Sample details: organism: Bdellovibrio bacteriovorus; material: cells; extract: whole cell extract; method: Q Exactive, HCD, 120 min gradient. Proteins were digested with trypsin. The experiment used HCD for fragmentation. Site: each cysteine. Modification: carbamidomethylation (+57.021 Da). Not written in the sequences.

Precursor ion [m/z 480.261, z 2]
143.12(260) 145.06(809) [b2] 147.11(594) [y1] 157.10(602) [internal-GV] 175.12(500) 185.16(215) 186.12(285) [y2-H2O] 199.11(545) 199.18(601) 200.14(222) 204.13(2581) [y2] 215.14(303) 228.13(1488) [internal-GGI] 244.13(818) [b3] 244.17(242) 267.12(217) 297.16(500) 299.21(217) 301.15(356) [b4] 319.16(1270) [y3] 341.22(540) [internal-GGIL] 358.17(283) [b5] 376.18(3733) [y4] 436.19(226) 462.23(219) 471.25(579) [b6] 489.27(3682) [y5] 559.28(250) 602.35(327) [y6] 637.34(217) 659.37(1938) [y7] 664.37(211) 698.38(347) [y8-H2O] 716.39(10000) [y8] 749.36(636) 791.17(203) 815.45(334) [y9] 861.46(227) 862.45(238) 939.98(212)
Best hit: SGVGGILGDGK
Certainty: firm
Organism: Bdellovibrio bacteriovorus | Precursor neutral mass: 958.507 Da | Order taken from the database: S1-G2